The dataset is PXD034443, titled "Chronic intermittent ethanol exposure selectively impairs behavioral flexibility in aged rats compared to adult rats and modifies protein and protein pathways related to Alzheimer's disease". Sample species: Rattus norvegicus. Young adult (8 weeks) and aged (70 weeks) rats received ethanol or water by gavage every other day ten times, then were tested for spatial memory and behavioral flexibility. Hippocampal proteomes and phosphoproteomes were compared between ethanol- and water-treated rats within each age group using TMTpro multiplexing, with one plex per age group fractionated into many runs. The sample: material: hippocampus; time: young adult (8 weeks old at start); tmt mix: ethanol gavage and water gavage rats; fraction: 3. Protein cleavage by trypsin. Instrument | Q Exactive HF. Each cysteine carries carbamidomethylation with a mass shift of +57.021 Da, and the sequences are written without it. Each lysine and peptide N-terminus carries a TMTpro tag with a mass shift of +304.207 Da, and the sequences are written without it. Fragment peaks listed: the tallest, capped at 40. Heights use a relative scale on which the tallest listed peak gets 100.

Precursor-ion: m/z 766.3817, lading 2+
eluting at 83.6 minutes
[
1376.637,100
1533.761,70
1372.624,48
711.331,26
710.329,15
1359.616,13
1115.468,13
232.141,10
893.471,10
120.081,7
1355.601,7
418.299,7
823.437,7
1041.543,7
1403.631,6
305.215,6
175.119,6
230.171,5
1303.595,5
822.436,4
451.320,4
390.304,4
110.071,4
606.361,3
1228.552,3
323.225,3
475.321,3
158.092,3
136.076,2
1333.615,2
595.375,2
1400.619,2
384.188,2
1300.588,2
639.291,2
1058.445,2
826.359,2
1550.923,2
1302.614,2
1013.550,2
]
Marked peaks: y_1 175.119, y_2 232.141, y_5 639.291, y_6 710.329, b_1 418.299, b_2 475.321, b_3 606.361, b_5 822.436, b_6 893.471, y_1-NH3 158.092, a_1 390.304, F immonium 120.081, whole tag 305.215
Ranking:
1. LGMTDAFMEGR, probability 99%
Molecular formula: C59[13C]7H107N15[15N]2O20S2 | Precursor error: -0.4 ppm | Matched intensity: 19% | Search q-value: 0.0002 | Protein match: Serpin B6 (Serpinb6a, A0ABK0LM84) | Protein positions: 355-365 | Protein's organism: Rattus norvegicus | Precursor neutral mass: 1530.749 Da